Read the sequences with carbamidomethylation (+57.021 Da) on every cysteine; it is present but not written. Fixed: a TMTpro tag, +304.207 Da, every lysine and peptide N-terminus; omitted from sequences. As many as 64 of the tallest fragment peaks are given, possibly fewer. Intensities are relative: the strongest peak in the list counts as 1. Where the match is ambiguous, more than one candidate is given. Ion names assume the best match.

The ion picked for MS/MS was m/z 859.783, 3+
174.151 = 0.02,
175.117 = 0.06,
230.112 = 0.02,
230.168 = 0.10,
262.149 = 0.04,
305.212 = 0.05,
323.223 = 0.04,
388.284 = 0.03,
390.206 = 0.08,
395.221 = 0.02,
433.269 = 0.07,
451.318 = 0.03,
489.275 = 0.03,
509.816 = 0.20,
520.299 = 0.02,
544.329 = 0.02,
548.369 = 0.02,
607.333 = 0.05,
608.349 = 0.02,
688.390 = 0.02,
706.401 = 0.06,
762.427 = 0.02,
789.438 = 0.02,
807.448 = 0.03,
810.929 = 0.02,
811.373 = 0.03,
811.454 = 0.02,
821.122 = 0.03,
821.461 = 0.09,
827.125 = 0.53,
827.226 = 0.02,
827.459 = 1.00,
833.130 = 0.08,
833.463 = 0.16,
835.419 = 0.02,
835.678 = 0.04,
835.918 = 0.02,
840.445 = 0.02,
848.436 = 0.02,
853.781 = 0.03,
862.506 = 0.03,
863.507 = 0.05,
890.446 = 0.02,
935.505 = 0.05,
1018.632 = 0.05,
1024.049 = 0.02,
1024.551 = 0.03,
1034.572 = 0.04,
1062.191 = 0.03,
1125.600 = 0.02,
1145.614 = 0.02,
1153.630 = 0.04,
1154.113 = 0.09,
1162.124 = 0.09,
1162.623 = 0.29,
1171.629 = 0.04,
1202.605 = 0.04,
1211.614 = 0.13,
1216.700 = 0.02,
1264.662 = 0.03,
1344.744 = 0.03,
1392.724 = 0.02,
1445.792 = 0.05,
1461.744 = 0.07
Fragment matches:
* 175.117 = y1
* 262.149 = y2
* 390.206 = y3
* 489.275 = y4
* 1018.632 = y6
* 509.816 = y6^2
* 433.269 = b1
* 520.299 = b2
* 607.333 = b3
* 706.401 = b4
* 807.448 = b5
* 935.505 = b6
* 1034.572 = b7
* 1264.662 = b9
* 1392.724 = b10
* 544.329 = y7-H3PO4^2
* 1344.744 = y9-H3PO4
* 1445.792 = y10-H3PO4
* 1024.049 = y16-H3PO4^2
* 688.390 = b4-H2O
* 789.438 = b5-H2O
* 1461.744 = b11-H3PO4
* 827.125 = prec-H3PO4^3
* 853.781 = prec-H2O^3
* 305.212 = whole tag
* 827.459 = prec-H3PO4^3 M+1
* 1024.551 = y16-H3PO4^2 M+1
Assignment: QSSVTQVTEQS[+79.9663]PKVQSR [high]
Modified residues: phosphorylation on S11
Molecular formula: C93[13C]14H184N27[15N]4O39P
Monoisotopic mass: 2576.3456 Da
Matched intensity: 60%
Cleavages seen: 14 of 16
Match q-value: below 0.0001
Neutral mass: 2576.327 Da

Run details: Organisms in this study: Homo sapiens and Bos taurus. The sample: strain: Expi293; material: cell line tryptic peptides; treatment: pooled quench conditions; extract: phosphopeptide enriched (Zr IMAC); pooled channels: Tris, hydroxylamine, methylamine quench. Protease for the digest: trypsin. Fragmentation was carried out by HCD, with Orbitrap Ascend as the instrument.